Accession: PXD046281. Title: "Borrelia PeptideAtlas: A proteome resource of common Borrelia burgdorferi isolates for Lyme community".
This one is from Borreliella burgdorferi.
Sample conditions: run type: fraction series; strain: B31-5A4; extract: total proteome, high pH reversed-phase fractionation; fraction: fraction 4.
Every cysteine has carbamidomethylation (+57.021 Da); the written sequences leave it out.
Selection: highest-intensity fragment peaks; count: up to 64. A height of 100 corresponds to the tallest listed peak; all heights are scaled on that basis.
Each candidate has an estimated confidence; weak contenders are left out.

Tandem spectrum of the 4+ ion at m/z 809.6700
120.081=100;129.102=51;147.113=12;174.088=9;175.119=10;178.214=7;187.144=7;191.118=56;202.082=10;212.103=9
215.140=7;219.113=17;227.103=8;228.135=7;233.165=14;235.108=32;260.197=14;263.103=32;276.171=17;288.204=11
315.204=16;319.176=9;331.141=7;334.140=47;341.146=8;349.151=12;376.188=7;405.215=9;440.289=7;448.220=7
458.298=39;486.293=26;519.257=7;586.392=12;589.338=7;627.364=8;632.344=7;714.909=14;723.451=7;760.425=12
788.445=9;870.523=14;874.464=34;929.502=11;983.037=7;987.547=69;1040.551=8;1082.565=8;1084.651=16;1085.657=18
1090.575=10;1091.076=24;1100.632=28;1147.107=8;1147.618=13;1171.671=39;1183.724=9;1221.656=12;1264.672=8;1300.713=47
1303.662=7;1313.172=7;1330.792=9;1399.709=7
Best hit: AFDFINSFLTDDEFN[Deamidated]KFVTIFHKPTLK
Estimated confidence: about even, 55%
Could also be: AFDFINSFLTDDEFNKFVTIFHKPTLK isolated at M+1 [less likely, 30%]
Peak annotations for the first candidate: 120.081 immonium F | 129.102 y1-18 | 147.113 y1 | 191.118 a2 | 219.113 b2 | 260.197 y2 | 331.141 internal NSF-18 | 334.140 b3 | 349.151 internal NSF | 376.188 internal DFI | 440.289 y4-18 | 458.298 y4 | 586.392 y5 | 723.451 y6 | 870.523 y7 | 983.037 y16(2+) | 1040.551 y17(2+) | 1082.565 y18-17(2+) | 1084.651 y9 | 1085.657 y9 iso1 | 1091.076 y18(2+) | 1147.618 y19(2+) | 1183.724 y10 | 1264.672 y21(2+) | 1313.172 y22-17(2+) | 1330.792 y11